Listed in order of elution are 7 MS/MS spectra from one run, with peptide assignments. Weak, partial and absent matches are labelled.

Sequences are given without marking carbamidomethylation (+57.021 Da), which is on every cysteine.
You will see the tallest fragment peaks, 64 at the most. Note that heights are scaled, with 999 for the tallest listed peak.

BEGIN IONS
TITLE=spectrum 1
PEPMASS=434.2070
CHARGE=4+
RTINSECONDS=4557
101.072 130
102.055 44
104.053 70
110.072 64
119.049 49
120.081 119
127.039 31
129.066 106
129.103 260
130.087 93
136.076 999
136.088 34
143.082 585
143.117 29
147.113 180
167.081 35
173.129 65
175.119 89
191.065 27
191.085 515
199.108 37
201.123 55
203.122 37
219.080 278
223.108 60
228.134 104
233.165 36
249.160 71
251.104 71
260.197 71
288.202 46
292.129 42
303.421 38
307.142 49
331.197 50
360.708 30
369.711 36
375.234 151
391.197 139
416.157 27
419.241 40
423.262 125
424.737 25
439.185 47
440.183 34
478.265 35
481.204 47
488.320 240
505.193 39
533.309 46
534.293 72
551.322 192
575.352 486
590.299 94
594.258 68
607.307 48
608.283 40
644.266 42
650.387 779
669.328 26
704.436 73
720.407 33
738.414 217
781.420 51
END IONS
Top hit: YDHLDPTEMEKVEK (confidence 0.60)
Peak assignments: 136.076 -> Y immonium, 129.103 -> y1-H2O+, 147.113 -> y1+, 130.087 -> y1-NH3+, 251.104 -> a2+, 104.053 -> M immonium, 110.072 -> H immonium, 102.055 -> E immonium, 644.266 -> b5+, 416.157 -> b3+

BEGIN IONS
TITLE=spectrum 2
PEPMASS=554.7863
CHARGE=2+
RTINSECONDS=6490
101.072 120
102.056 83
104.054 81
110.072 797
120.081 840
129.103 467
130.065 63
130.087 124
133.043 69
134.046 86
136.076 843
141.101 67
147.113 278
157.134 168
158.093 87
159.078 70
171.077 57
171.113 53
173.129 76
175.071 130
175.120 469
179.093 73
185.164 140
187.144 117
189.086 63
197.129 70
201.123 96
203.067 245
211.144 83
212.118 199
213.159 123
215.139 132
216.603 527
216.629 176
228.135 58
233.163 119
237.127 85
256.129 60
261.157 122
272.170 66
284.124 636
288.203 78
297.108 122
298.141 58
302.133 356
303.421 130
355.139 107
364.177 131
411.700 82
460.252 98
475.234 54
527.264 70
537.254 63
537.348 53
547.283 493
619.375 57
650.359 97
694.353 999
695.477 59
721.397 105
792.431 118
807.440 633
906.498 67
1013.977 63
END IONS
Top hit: DSVLFSVADR (confidence 0.99)
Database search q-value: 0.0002
Order taken from the database: D1-S2, V7-D9
Peak assignments: 694.353 -> y6+, 120.081 -> F immonium, 284.124 -> b3-H2O+, 807.440 -> y7+, 547.283 -> y5+, 175.120 -> y1+, 302.133 -> b3+, 203.067 -> b2+, 185.164 -> internal VL-CO, 175.071 -> a2+, 213.159 -> internal VL, 460.252 -> y4+, 158.093 -> y1-NH3+, 906.498 -> y8+, 171.113 -> internal VA

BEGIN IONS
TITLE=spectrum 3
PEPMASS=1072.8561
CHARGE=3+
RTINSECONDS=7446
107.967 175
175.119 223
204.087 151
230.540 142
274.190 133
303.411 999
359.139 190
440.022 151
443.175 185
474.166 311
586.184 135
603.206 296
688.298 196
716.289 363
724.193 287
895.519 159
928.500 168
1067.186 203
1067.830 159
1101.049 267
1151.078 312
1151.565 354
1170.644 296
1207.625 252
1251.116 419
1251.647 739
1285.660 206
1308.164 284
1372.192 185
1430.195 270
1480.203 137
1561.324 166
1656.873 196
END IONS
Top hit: CPTDELSLTNCAVVNEKDFQSGQHVIVR (confidence 0.90)
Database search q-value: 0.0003
Order taken from the database: C1-T3, T9-V14, N15-K17, F19-Q20, S21-I26
Peak assignments: 1251.116 -> y22++, 716.289 -> b6+, 1151.078 -> y20++, 474.166 -> b4+, 603.206 -> b5+, 1170.644 -> y10+, 1207.625 -> y21++, 175.119 -> y1+, 1285.660 -> y11+, 1067.186 -> prec-NH3+++, 1656.873 -> y14+, 688.298 -> a6+, 359.139 -> b3+, 443.175 -> internal PTDE, 1372.192 -> y24++, 895.519 -> y8+, 274.190 -> y2+

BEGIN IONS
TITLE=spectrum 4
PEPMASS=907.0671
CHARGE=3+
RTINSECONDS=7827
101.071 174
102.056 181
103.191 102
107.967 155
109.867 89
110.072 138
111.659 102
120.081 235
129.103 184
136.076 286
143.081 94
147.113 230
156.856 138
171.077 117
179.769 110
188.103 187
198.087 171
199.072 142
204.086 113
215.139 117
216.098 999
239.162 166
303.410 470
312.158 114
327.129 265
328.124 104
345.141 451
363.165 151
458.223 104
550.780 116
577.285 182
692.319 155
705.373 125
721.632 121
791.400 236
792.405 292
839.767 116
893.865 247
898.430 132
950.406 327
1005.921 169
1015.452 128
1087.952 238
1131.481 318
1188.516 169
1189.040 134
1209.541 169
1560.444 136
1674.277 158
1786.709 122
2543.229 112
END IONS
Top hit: NTEISFQLGEEFDETTADDRNCK (confidence 0.90)
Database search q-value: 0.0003
Order taken from the database: N1-T2, G9-D19, R20-C22
Peak assignments: 216.098 -> b2+, 345.141 -> b3+, 950.406 -> y16++, 1131.481 -> y19++, 327.129 -> b3-H2O+, 893.865 -> y15++, 1087.952 -> y18++, 120.081 -> F immonium, 147.113 -> y1+, 188.103 -> a2+, 129.103 -> y1-H2O+, 577.285 -> y4+, 102.056 -> E immonium, 101.071 -> Q immonium, 198.087 -> b2-H2O+, 1005.921 -> y17-NH3++, 692.319 -> b6+, 363.165 -> internal SFQ, 199.072 -> b2-NH3+, 1786.709 -> y15+, 458.223 -> b4+

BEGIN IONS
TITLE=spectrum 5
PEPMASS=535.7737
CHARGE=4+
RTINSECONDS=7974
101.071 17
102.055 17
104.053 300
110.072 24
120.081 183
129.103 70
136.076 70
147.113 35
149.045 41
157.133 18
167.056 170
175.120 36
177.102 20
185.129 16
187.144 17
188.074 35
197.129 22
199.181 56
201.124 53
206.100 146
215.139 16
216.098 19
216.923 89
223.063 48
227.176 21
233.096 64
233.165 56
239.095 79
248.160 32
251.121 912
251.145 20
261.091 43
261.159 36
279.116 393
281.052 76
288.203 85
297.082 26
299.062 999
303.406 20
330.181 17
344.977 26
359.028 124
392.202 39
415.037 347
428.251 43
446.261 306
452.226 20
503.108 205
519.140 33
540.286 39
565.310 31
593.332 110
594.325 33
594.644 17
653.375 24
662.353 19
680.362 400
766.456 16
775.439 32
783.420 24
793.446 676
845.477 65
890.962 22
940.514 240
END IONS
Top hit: MEVSQEDDKALQLLHDIR (confidence 0.90)
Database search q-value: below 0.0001
Order taken from the database: M1-E2, E6-Q12, H15-D16
Peak assignments: 104.053 -> M immonium, 940.514 -> y16++, 288.203 -> y2+, 233.096 -> a2+, 261.091 -> b2+, 540.286 -> y4+, 175.120 -> y1+, 565.310 -> y14+++, 110.072 -> H immonium, 783.420 -> y13++, 653.375 -> y5+, 890.962 -> y15++, 102.055 -> E immonium, 101.071 -> Q immonium, 766.456 -> y6+
Further peaks fit a co-eluting peptide: MFLSFPTTK (2+, m/z 536.28): 147.113 -> y1+, 248.160 -> y2+, 279.116 -> b2+, 392.202 -> b3+, 446.261 -> y4+, 593.332 -> y5+, 680.362 -> y6+, 793.446 -> y7+

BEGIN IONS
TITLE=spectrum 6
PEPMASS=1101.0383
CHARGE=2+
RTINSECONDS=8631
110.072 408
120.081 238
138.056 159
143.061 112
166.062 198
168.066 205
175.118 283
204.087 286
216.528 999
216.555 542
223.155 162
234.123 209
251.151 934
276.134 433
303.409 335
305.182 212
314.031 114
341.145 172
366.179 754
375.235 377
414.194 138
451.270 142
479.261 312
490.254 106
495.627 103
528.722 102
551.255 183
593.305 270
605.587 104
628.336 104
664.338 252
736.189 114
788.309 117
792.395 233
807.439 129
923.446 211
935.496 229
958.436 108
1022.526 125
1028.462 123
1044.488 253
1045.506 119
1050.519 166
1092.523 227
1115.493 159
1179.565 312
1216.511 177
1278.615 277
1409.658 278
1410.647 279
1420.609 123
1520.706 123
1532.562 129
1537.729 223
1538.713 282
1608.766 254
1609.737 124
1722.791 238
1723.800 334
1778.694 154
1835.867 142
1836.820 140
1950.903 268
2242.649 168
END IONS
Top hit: LHDINAQMVEDQGFLDSLR (confidence 0.99)
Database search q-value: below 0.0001
Order taken from the database: G13-L15, S17-L18
Peak assignments: 251.151 -> b2+, 366.179 -> b3+, 110.072 -> H immonium, 375.235 -> y3+, 1723.800 -> y15+ isotope, 479.261 -> b4+, 1179.565 -> y10+, 175.118 -> y1+, 1409.658 -> y12+, 1278.615 -> y11+, 593.305 -> b5+, 1950.903 -> y17+, 1608.766 -> y14+, 1044.488 -> y18++, 664.338 -> b6+, 120.081 -> F immonium, 1722.791 -> y15+, 792.395 -> b7+, 935.496 -> y8+, 1092.523 -> prec-NH3++, 1537.729 -> y13+, 923.446 -> b8+, 1050.519 -> y9+, 223.155 -> a2+, 1835.867 -> y16+, 414.194 -> internal DINA, 807.439 -> y7+, 1022.526 -> b9+, 1520.706 -> y13-NH3+, 490.254 -> y4+

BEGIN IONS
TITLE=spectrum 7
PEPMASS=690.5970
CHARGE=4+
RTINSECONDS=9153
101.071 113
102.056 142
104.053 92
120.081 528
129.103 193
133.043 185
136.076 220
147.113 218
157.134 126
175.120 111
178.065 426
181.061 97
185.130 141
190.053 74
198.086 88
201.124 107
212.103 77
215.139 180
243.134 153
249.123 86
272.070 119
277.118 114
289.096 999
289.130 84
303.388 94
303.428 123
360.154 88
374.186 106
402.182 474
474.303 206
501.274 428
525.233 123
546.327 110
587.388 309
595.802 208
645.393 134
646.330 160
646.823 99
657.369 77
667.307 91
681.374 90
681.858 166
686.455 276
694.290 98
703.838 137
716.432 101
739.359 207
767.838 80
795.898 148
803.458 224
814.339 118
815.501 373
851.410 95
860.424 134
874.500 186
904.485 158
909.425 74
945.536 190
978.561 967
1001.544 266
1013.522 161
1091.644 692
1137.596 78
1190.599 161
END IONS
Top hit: EDAQVAAEILEIADTPSGDKTSLETR (confidence 0.90)
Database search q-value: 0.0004
Order taken from the database: E1-L10, P16-T25
Peak assignments: 501.274 -> y4-NH3+, 595.802 -> y11++, 739.359 -> y14++, 1190.599 -> y11+, 646.330 -> y12++, 795.898 -> y15++, 102.056 -> a1+, 703.838 -> y13++, 860.424 -> y16++, 525.233 -> b5-H2O+, 101.071 -> Q immonium, 175.120 -> y1+, 851.410 -> y16-H2O++, 667.307 -> b7-H2O+, 909.425 -> b9-H2O+

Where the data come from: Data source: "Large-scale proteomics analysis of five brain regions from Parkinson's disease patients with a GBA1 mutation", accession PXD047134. The sample material stems from Homo sapiens. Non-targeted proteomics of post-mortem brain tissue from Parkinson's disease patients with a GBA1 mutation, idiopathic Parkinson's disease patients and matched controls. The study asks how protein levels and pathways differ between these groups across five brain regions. Conditions of this sample: material: brain tissue; clinical group: idiopathic Parkinson's disease. The peptides come from proteins digested with trypsin. Recorded with HCD fragmentation (instrument: Q Exactive HF).